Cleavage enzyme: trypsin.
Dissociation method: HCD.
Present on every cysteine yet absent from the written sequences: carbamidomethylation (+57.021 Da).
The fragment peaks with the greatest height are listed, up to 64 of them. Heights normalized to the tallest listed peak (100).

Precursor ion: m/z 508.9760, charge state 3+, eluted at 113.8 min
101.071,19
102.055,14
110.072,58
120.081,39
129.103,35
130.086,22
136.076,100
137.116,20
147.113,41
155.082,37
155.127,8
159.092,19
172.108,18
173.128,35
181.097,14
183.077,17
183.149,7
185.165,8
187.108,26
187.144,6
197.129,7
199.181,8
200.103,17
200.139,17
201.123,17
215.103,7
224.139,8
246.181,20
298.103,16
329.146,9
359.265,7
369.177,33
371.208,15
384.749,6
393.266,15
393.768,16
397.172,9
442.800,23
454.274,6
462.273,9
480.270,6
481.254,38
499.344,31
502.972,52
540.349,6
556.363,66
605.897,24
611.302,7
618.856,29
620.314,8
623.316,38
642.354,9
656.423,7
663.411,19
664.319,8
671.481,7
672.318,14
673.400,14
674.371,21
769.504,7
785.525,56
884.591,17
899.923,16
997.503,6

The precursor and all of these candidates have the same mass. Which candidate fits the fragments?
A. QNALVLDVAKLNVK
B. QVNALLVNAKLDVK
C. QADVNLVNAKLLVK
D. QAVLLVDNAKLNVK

C. Ion matches (b and y): 2 for A, 2 for B, 13 for C and 4 for D.

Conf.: almost certain
Peak identities:
- y(1), 147.113
- y(2), 246.181
- y(3), 359.265
- y(6), 671.481
- y(7), 785.525
- y(7) 2+, 393.266
- y(8), 884.591
- y(8) 2+, 442.800
- y(9) 2+, 499.344
- y(10) 2+, 556.363
- y(11) 2+, 605.897
- y(12) 2+, 663.411
- b(2), 200.103
- y(1)-H2O, 129.103
- y(1)-NH3, 130.086
- y(7)-NH3 2+, 384.749
- b(2)-NH3, 183.077
- b(3)-NH3, 298.103
- b(4)-NH3, 397.172
- b(6)-H2O, 623.316
- a(1), 101.071
- a(2), 172.108
- parent-H2O 3+, 502.972
- int. DV-CO, 187.108
- int. AK, 200.139
- int. DV, 215.103
- int. DVN, 329.146